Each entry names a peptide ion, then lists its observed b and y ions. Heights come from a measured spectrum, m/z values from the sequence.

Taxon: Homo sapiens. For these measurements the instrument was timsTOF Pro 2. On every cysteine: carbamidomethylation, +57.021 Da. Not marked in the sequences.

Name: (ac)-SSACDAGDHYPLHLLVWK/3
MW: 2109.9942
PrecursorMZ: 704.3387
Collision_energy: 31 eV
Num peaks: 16
333.192 574 y2
432.261 486 y3
563.177 419 b5
658.429 648 y5
739.401 722 y12^2
774.920 999 y13^2
783.836 790 b14^2
795.488 371 y6
832.433 648 y14^2
889.912 391 b16^2
912.448 587 y15^2
943.321 446 b9
947.967 783 y16^2
991.483 425 y17^2
1005.624 378 y8
1106.384 223 b10

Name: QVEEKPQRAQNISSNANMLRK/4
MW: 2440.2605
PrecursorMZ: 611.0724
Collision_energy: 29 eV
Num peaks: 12
228.134 640 b2
331.194 605 y5^2
357.177 500 b3
547.338 394 y4
614.314 176 b5
661.381 373 y5
711.378 661 b12^2
732.419 478 y6
914.484 788 y16^2
933.493 169 y8
947.972 999 b17^2
1133.609 570 y10

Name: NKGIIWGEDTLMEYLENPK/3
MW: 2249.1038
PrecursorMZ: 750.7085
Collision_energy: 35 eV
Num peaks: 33
358.208 227 y3
382.203 192 y6^2
413.251 300 b4
446.724 391 y7^2
487.251 580 y4
512.244 265 y8^2
526.335 313 b5
557.780 572 b10^2
600.335 999 y5
614.322 297 b11^2
712.414 486 b6
744.364 243 b13^2
763.398 656 y6
769.436 302 b7
769.856 200 y13^2
825.895 194 b14^2
862.895 321 y14^2
892.441 572 y7
898.478 289 b8
919.438 273 y15^2
946.959 286 b16^2
1003.980 302 b17^2
1004.490 251 y17^2
1013.505 367 b9
1023.482 605 y8
1114.553 232 b10
1136.566 116 y9
1227.637 248 b11
1237.613 154 y10
1352.640 100 y11
1358.677 140 b12
1487.720 254 b13
1650.783 49 b14

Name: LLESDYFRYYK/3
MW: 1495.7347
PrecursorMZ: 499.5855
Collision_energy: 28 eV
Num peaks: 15
227.175 412 b2
310.176 230 y2
388.708 98 y5^2
470.240 493 y6^2
527.753 969 y7^2
571.269 829 y8^2
629.341 319 y4
635.791 999 y9^2
692.333 965 y10^2
721.340 332 b6
776.409 599 y5
939.472 421 y6
1054.499 412 y7
1141.531 663 y8
1270.574 259 y9